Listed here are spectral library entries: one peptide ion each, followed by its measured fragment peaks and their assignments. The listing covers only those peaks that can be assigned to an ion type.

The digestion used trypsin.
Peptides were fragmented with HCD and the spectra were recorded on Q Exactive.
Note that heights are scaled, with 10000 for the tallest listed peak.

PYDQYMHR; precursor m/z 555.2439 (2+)
'101.072': 1375 Imm-Q
'104.053': 507 Imm-M
'110.072': 1964 Imm-H
'136.076': 3276 Imm-Y
'175.119': 3567 y1
'233.129': 8286 a2
'261.126': 1514 b2
'279.098': 274 int. YD
'295.151': 516 y2-NH3
'312.179': 1389 y2
'359.165': 443 y5-NH3 2+
'376.151': 1942 b3
'407.153': 475 int. YDQ
'425.190': 312 y6 2+
'443.217': 1857 y3
'504.208': 599 b4
'506.720': 724 y7 2+
'546.737': 322 prec-NH3 2+
'606.282': 2776 y4
'667.265': 290 b5
'717.315': 1394 y5-NH3
'734.339': 4204 y5
'832.344': 829 y6-NH3
'849.367': 10000 y6
'995.404': 600 y7-NH3
'1012.432': 7588 y7
Estimated confidence: 0.99

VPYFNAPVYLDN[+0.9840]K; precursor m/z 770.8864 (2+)
'120.081': 10000 Imm-F
'129.103': 2169 y1-H2O
'130.087': 1295 y1-NH3
'136.076': 7672 Imm-Y
'147.113': 2282 y1
'169.134': 2750 a2
'197.128': 3427 b2
'262.143': 1368 y2
'360.197': 681 b3
'377.172': 534 y3
'473.280': 477 int. PVYL
'653.319': 681 y5
'721.367': 3695 y12 2+
'849.433': 3275 y7
'920.469': 693 y8
'1034.516': 2315 y9
'1181.575': 2267 y10
Estimated confidence: 0.98

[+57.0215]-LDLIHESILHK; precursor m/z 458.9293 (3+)
'102.056': 1159 Imm-E
'110.072': 6699 Imm-H
'129.103': 3027 y1-H2O
'130.087': 2100 y1-NH3
'143.118': 10000 a1
'147.113': 2863 y1
'258.146': 327 a2
'266.162': 385 y2-H2O
'284.171': 1000 y2
'286.140': 334 b2
'380.196': 783 int. IHE
'397.256': 1393 y3
'432.243': 2294 y7 2+
'488.784': 1384 y8 2+
'545.328': 1060 y9 2+
'594.328': 746 y10-NH3 2+
'597.374': 607 y5
'602.839': 1138 y10 2+
'863.473': 1129 y7
Estimated confidence: 0.85

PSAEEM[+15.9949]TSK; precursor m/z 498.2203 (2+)
'129.103': 8863 y1-H2O
'130.087': 4587 y1-NH3
'147.113': 6884 y1
'157.097': 4822 a2
'185.092': 3798 b2
'238.118': 1088 b3-H2O
'335.195': 1295 y3
'466.224': 5045 prec-CH4SO 2+
'611.269': 1245 y5
'740.314': 2058 y6
'747.353': 3268 y7-CH4SO
'811.352': 5413 y7
'834.386': 6414 y8-CH4SO
'880.373': 1191 y8-H2O
'898.382': 10000 y8
Estimated confidence: 0.99